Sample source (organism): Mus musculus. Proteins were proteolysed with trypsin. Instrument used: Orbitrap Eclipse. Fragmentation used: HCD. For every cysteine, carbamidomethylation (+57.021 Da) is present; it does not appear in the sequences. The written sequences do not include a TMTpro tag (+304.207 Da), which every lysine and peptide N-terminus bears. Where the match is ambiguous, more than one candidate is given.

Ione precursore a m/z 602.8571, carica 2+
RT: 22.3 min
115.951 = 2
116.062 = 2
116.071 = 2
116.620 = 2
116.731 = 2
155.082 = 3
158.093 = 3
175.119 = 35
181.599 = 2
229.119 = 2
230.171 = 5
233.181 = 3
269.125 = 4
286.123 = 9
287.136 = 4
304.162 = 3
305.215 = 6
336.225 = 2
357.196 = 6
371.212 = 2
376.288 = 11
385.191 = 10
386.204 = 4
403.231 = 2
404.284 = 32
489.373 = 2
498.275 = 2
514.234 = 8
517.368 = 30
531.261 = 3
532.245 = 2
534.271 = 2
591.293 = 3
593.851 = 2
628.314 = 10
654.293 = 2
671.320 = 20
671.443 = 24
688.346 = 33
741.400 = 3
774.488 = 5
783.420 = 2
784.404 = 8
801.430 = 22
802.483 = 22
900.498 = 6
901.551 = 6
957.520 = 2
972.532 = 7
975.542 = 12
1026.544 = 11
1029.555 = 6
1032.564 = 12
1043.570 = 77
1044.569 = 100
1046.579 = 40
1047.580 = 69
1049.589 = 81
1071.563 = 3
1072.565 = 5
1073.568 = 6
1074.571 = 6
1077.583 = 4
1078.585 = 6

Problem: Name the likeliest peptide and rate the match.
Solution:
1. VLPGMVER | 99%

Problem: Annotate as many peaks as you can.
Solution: y1-NH3 = 158.093, y1 = 175.119, internal-PGM = 286.123, y2-NH3 = 287.136, y2 = 304.162, whole tag = 305.215, a1 = 376.288, internal-PGMV = 385.191, y3-NH3 = 386.204, y3 = 403.231, b1 = 404.284, a2 = 489.373, internal-PGMVE = 514.234, b2 = 517.368, y4 = 534.271, y5 = 591.293, precursor-H2O(2+) = 593.851, y6-NH3 = 671.320, b4 = 671.443, y6 = 688.346, a5 = 774.488, y7-H2O = 783.420, y7-NH3 = 784.404, y7 = 801.430, b5 = 802.483, b6 = 901.551

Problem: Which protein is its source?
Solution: Very-long-chain 3-oxoacyl-CoA reductase (Hsd17b12, O70503), residues 172 to 179 (shared; other genes: 1).

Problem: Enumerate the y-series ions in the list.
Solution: y1, y2, y3, y4, y5, y6 and y7.